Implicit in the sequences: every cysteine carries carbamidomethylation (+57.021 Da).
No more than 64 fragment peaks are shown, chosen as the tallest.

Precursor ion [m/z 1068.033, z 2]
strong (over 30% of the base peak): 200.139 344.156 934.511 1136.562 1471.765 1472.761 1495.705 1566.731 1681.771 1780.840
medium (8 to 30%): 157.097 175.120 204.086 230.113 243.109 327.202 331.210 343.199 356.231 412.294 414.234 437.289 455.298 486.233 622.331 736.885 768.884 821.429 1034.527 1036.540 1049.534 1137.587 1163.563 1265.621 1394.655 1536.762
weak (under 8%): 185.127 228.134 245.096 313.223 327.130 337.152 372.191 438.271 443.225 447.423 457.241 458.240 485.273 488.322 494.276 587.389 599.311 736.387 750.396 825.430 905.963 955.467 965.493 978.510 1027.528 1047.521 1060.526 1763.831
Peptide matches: {"(+42.01)-LAKVDATEESDLAQQYGVR": "95%", "LAK(+42.01)VDATEESDLAQQYGVR": "5%"}
Too few site-determining ions to place the modification firmly.
PTMs: acetylation on the N-terminus | Molecular formula: C91H147N25O34 | Calculated mass: 2134.0542 Da | Explained intensity: 40% | Protein match: Protein disulfide-isomerase (P4HB, P07237) | Neutral mass: 2134.051 Da
Fragment matches for the leading candidate: {"y_1": 175.120, "y_3": 331.210, "y_4": 494.276, "y_5": 622.331, "y_6": 750.396, "y_7": 821.429, "y_8": 934.511, "y_9": 1049.534, "y_10": 1136.562, "y_11": 1265.621, "y_12": 1394.655, "y_13": 1495.705, "y_14": 1566.731, "y_15": 1681.771, "y_16": 1780.840, "y_16-17": 1763.831, "internal-KVD": 343.199, "internal-AKVD": 414.234}

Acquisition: organism=Homo sapiens. enzyme=trypsin. How were the ions fragmented? By HCD.